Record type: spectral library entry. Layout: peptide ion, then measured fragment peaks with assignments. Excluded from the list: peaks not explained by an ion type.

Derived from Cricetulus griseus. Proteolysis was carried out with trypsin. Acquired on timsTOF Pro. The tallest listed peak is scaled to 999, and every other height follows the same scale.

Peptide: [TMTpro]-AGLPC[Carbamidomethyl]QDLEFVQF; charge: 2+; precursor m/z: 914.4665
mz: 120.0820, int: 450 imm. F
mz: 166.0860, int: 180 y1
mz: 277.1180, int: 82 y2-NH3
mz: 294.1430, int: 31 y2
mz: 376.2520, int: 88 b1
mz: 486.2180, int: 44 int QDLE
mz: 501.1750, int: 234 int PC[Carbamidomethyl]QD
mz: 518.3620, int: 53 a3
mz: 546.3550, int: 999 b3
mz: 614.2560, int: 69 int PC[Carbamidomethyl]QDL
mz: 743.3000, int: 184 int PC[Carbamidomethyl]QDLE
mz: 803.4420, int: 174 b5
mz: 931.4980, int: 236 b6
mz: 1029.4990, int: 28 b7-NH3
mz: 1046.5210, int: 734 b7
mz: 1159.6110, int: 408 b8
mz: 1288.6490, int: 420 b9
mz: 1435.7111, int: 28 b10
mz: 1436.7100, int: 30 b10 isotope
Assignment confidence: 99%